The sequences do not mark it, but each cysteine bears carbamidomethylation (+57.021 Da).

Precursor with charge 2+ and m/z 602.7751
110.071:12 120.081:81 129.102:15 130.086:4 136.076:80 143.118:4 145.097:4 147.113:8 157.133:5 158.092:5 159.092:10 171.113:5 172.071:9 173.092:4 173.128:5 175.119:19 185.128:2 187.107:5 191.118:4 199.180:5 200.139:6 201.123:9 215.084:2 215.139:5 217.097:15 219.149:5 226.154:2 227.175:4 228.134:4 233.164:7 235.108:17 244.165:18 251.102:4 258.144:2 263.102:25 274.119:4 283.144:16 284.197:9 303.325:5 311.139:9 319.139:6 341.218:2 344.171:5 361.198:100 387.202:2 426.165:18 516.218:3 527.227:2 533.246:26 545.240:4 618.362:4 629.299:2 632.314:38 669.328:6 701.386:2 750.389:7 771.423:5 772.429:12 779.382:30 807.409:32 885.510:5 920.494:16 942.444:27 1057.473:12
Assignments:
m/z 175.119: y1 +R
m/z 361.198: y2 +W
m/z 533.246: y4 +GD
m/z 632.314: y5 +V
m/z 779.382: y6 +F
m/z 942.444: y7 +Y
m/z 1057.473: y8 +D
m/z 263.102: b2 +FD
m/z 426.165: b3 +Y
m/z 158.092: y1-NH3
m/z 344.171: y2-NH3
m/z 516.218: y4-NH3
m/z 235.108: a2
m/z 283.144: internal YF-CO
m/z 311.139: internal YF
m/z 120.081: immonium F
m/z 136.076: immonium Y
m/z 159.092: immonium W
Interpretation: FDYFVGDWR
ID confidence: 99%
Other candidates: nothing close
Modified residues: none
Mass error: +0.6 ppm
Share of listed intensity explained: 63%
Cleavages seen: 7 of 8
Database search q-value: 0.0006
Precursor neutral mass: 1203.536 Da

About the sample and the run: Sample details: organism: microbial mat metagenome (Epsilon- and Gammaproteobacteria); material: filamentous microbial biofilm; setting: shallow-water marine gas vent, about 3 m depth; extract: total protein, Laemmli buffer and urea, in-gel trypsin digest; method: label-free nanoLC-MS/MS, C18, Q Exactive HF, data-dependent acquisition. Digested with trypsin.